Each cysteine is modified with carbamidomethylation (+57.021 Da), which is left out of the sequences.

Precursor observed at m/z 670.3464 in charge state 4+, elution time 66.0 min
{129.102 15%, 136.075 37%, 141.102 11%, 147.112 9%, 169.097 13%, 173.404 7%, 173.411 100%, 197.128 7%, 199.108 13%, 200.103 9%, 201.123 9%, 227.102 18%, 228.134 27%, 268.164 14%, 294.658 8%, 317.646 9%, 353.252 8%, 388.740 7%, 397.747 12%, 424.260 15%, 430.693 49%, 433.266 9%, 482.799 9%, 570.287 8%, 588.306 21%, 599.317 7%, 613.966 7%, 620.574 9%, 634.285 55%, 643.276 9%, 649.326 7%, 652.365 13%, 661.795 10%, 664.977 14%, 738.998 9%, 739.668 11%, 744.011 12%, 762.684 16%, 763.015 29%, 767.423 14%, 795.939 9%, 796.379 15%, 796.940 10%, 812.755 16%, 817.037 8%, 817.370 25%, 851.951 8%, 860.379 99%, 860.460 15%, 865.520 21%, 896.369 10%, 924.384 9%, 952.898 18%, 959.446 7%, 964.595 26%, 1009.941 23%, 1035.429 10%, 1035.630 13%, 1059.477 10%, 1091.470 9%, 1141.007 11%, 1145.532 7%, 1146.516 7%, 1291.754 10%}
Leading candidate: VLRPQVTAVAQQNQGEVPEPQDM(ox)K
Reliability: fairly high
Elemental formula: C113H188N34O39S
Calculated mass: 2677.3494 Da
Protein: Cytoplasmic dynein 1 heavy chain 1 (DYNC1H1, Q14204)
Position in protein: 483-506
Organism: Homo sapiens
Neutral mass: 2677.356 Da
Order not fixed by the main ion series: V1-T7, N13-Q14, P18-E19, P20-M23
Assignments: 860.379 -> y7 | 634.285 -> y5 | 430.693 -> y7++ | 964.595 -> b9 | 865.520 -> b8 | 129.102 -> y1-H2O | 424.260 -> b8-H2O++ | 796.379 -> y7-CH4SO | 860.460 -> b16++ | 767.423 -> b14++ | 1035.630 -> b10 | 397.747 -> b7++ | 1291.754 -> b12 | 482.799 -> b9++ | 317.646 -> y5++ | 147.112 -> y1 | 433.266 -> b8++ | 795.939 -> b15++ | 851.951 -> b16-NH3++ | 570.287 -> y5-CH4SO | 959.446 -> y8 | 388.740 -> b7-H2O++

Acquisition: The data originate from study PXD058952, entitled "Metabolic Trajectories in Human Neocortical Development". The sample was sourced from Homo sapiens. Digested with trypsin. Acquisition: HCD on Orbitrap Fusion.